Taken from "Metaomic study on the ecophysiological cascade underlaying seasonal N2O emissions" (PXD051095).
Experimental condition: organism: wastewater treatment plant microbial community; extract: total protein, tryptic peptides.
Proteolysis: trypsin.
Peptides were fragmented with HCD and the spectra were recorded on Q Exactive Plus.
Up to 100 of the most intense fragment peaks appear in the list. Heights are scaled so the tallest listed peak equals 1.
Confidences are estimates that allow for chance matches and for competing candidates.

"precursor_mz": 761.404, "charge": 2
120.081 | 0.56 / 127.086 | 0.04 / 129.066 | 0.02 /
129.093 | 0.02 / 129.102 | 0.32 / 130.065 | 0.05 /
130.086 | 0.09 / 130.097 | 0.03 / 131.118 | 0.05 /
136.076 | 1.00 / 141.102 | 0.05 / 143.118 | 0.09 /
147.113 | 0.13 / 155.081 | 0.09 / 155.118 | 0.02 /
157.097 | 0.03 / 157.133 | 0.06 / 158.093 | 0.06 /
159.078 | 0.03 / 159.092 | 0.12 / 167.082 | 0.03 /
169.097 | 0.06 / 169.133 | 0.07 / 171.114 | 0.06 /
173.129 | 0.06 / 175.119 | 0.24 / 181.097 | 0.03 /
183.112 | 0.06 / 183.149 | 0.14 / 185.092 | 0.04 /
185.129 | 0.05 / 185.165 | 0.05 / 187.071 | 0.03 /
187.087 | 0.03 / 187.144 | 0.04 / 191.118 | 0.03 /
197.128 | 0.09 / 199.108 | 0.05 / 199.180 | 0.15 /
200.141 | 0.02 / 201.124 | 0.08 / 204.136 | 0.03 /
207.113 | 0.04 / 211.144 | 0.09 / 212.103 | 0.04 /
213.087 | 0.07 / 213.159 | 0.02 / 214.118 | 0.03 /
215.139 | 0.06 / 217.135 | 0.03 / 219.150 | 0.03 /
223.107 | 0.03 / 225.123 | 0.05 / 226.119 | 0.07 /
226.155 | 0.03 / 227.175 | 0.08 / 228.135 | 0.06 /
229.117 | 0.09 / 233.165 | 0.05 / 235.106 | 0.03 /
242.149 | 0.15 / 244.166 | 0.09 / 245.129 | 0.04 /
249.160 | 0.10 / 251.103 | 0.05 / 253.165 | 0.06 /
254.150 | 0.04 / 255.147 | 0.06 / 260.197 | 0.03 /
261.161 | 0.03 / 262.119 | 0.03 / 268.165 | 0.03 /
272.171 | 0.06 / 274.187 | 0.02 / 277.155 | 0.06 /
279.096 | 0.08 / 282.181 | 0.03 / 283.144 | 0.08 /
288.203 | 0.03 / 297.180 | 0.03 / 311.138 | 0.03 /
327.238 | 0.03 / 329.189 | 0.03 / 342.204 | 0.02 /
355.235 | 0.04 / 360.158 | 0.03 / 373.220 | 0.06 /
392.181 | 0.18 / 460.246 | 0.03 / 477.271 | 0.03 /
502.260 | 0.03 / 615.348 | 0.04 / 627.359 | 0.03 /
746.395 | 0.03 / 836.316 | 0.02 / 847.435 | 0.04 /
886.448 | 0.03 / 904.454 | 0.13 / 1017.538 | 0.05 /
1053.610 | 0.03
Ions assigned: 136.076 (immonium Y); 175.119 (y1); 392.181 (b3); 904.454 (y8); 229.117 (b2); 201.124 (a2); 373.220 (y3); 272.171 (y2); 255.147 (y2-NH3); 158.093 (y1-NH3); 1017.538 (y9); 615.348 (y5); 847.435 (y7); 746.395 (y6); 886.448 (y8-H2O); 502.260 (y4)
Proposed peptide: LDYLLGTMIETPR
How sure: 0.99
Mods: none
Chemical formula: C68H112N16O21S
Calculated mass: 1520.7909 Da
Intensity explained: 30%
Bonds covered: 11 of 12
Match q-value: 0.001
Order taken from the database: L1-D2